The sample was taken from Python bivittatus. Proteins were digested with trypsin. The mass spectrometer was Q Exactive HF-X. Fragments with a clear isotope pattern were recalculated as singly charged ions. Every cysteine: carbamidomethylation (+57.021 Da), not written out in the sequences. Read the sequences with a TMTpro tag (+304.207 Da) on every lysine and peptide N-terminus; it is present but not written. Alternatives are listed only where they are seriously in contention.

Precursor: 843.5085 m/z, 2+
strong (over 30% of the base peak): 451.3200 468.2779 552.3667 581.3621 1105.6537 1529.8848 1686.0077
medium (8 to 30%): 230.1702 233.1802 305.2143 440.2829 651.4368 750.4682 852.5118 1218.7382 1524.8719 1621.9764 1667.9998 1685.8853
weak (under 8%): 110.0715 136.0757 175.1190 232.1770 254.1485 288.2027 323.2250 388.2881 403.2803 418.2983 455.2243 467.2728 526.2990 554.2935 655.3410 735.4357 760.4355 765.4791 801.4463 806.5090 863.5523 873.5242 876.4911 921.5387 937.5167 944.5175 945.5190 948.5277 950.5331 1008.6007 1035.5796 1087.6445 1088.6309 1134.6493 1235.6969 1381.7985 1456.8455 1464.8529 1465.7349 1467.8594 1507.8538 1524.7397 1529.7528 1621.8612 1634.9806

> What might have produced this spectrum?
YIPGVSNVTK
Reliability: high, 99%

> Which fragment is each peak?
1105.65: y8; 468.28: b1; 581.36: b2; 1686.01: precursor; 552.37: y2; 451.32: y1; 305.21: tag ion; 852.51: y5; 440.28: a1; 1218.74: y9; 651.44: y3; 765.48: y4; 554.29: internal-PGVSNV; 1035.58: b7; 735.44: b4; 1008.60: y7; 1134.65: b8; 1088.63: y8-NH3; 1235.70: b9; 1087.64: y8-H2O; 921.54: b6; 254.15: internal-PGV; 136.08: Imm-Y; 455.22: internal-PGVSN

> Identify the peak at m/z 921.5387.
At m/z 921.5387 the ion is b6, which denotes the first 6 residues (YIPGVS), charge 1+.

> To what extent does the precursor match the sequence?
That is an error of +0.9 ppm, since the calculated m/z is 843.5077.